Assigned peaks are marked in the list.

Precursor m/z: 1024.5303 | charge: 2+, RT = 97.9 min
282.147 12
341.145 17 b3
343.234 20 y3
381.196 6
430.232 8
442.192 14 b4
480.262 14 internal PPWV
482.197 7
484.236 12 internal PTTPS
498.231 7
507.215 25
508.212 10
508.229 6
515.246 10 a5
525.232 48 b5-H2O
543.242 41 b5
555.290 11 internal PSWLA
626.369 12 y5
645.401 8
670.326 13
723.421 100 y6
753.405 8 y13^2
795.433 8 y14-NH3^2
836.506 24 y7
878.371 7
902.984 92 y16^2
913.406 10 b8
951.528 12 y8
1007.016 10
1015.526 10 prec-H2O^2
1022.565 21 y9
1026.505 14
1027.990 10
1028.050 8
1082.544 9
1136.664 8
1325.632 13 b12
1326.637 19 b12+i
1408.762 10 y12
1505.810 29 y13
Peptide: NEPTTPSWLADIPPWVPK
Confidence: 0.99
Other possibilities: none found
Chemical formula: C97H142N22O27
Monoisotopic mass: 2047.0415 Da
Mass error: +2.2 ppm
Bond coverage: 12 of 17
Source protein: Microtubule-associated protein 1A (MAP1A, P78559)
Location: 1831-1848
Order not shown by the fragments: N1-E2, S7-W8, P14-W15, V16-K18

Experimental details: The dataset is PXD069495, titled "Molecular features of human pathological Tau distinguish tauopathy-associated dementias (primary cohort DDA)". The sample comes from Homo sapiens. Pathological Tau was isolated from post-mortem brains of people with different tauopathies (Alzheimer disease, familial AD, chronic traumatic encephalopathy, corticobasal degeneration, Pick's disease, progressive supranuclear palsy, dementia with Lewy bodies) and healthy controls to map disease-specific post-translational modifications. This subset holds data-dependent acquisition runs of sarkosyl-insoluble Tau fractions from Alzheimer disease and chronic traumatic encephalopathy cases. Protease for the digest: trypsin. Data acquired on timsTOF Pro.